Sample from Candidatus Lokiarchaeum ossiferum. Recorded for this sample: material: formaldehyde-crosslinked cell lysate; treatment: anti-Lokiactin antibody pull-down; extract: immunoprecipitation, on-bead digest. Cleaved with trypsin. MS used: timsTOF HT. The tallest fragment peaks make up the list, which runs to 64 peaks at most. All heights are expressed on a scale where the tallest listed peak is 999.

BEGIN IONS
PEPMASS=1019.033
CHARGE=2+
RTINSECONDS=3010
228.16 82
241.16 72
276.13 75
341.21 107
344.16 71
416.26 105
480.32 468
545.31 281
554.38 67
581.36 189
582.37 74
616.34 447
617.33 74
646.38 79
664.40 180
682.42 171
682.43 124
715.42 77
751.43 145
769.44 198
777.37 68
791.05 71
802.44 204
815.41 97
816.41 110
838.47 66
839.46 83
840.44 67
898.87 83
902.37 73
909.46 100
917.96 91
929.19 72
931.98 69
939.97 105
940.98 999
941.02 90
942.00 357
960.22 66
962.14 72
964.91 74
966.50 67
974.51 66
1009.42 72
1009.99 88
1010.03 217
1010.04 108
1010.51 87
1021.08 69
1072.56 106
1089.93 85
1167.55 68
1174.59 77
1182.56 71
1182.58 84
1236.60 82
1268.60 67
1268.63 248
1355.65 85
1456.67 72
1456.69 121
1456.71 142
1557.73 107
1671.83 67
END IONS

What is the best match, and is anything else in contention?
GVPLLTTSSDTYSVAEQIR
Probability correct: 0.99

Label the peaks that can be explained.
y3 (416.26); y4 (545.31); y5 (616.34); y6 (715.42); y7 (802.44); y11 (1268.60); y12 (1355.65); y13 (1456.69); y14 (1557.73); y17++ (940.98); b5 (480.32); b6 (581.36); b7 (682.42); b8 (769.44); b11 (1072.56); y17-H2O++ (931.98); b7-H2O (664.40); b8-H2O (751.43); b9-H2O (838.47); prec-H2O++ (1010.03); prec-NH3++ (1010.51)

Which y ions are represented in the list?
y3, y4, y5, y6, y7, y11, y12, y13, y14 and y17.

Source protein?
DRTGG domain-containing protein (NEF87_001704, A0ABY6HSH7), residues 306 to 324.

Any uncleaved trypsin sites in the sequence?
Zero missed sites.